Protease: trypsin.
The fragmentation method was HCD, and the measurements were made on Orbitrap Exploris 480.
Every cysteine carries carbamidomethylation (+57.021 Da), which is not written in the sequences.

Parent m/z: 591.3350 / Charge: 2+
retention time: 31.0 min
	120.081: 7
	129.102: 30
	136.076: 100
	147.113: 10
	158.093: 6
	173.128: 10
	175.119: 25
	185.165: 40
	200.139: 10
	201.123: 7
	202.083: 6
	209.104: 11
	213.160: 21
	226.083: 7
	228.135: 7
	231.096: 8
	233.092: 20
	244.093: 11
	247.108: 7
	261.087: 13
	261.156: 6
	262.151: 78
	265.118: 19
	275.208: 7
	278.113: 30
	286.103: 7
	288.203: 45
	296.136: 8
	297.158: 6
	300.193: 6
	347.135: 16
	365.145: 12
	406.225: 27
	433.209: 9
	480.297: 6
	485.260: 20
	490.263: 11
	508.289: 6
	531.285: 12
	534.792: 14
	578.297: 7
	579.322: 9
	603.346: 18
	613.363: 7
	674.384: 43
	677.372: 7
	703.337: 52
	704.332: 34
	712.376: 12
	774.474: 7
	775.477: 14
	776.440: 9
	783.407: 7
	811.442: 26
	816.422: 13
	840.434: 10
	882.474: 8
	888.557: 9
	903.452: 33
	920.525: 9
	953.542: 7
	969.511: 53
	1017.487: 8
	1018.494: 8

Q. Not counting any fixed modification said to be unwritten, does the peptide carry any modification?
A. Yes, this peptide carries deamidation on N9.

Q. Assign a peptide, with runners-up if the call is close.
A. IVSAHALLN[+0.9840]SR, probability 0.99

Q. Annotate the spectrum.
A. y_1-17 158.093 | y_1 175.119 | a_2 185.165 | b_2 213.160 | y_2 262.151 | internal SAH 296.136 | b_3 300.193 | y_7^2 406.225 | y_9^2 485.260 | y_4 490.263 | b_5 508.289 | y_10^2 534.792 | b_6 579.322 | y_5 603.346 | y_6 674.384 | y_7 811.442 | y_8 882.474 | b_9 920.525 | y_9 969.511